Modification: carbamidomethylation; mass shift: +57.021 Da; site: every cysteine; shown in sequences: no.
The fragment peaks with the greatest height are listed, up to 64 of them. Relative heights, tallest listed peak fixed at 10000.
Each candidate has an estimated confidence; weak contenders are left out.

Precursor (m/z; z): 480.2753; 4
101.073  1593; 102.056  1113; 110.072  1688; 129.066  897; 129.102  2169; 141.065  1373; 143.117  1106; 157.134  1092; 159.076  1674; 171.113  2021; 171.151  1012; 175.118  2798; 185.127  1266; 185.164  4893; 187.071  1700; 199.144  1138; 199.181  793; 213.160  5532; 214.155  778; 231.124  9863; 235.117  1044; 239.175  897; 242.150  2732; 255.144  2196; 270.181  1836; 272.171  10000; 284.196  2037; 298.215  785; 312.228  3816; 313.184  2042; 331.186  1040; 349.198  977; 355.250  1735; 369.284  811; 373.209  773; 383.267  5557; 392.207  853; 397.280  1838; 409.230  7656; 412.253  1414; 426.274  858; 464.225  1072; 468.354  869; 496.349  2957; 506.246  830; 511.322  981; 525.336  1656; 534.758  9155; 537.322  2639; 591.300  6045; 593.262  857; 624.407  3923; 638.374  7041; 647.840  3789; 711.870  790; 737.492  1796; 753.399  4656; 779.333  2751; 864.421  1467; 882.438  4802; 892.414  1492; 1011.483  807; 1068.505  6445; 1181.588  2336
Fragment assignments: 175.118 -> y1; 272.171 -> y2; 409.230 -> y3; 537.322 -> y4; 638.374 -> y5; 753.399 -> y6; 882.438 -> y7; 1011.483 -> y8; 506.246 -> y8 2+; 1068.505 -> y9; 534.758 -> y9 2+; 1181.588 -> y10; 591.300 -> y10 2+; 647.840 -> y11 2+; 711.870 -> y12 2+; 213.160 -> b2; 312.228 -> b3; 383.267 -> b4; 496.349 -> b5; 624.407 -> b6; 737.492 -> b7; 255.144 -> y2-NH3; 392.207 -> y3-NH3; 185.164 -> a2; 468.354 -> a5; 143.117 -> internal-VA-CO; 157.134 -> internal-AL-CO; 159.076 -> internal-GE-CO; 171.113 -> internal-VA; 171.151 -> internal-VV-CO; 185.127 -> internal-AL; 187.071 -> internal-GE; 199.144 -> internal-VV; 214.155 -> internal-LQ-CO; 235.117 -> internal-HP; 242.150 -> internal-LQ; 270.181 -> internal-VVA; 284.196 -> internal-VAL; 412.253 -> internal-VALQ; 426.274 -> internal-ALQI; 102.056 -> immonium E; 110.072 -> immonium H
Sequences that fit: {"IVVALQILGEEDTKHPR": "99%"}
Mods: none
Calculated mass: 1917.0684 Da
Mass error: +1.9 ppm
Intensity explained: 77%
Backbone bonds with an ion: 15 of 16
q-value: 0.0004
Residues the ladder does not order: I1-V2

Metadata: In terms of species, the sample is from Arabidopsis thaliana. Recorded for this sample: material: seedlings, GFP immunoprecipitate; extract: anti-GFP co-immunoprecipitation. Protein cleavage by trypsin. Instrument used: TripleTOF 5600.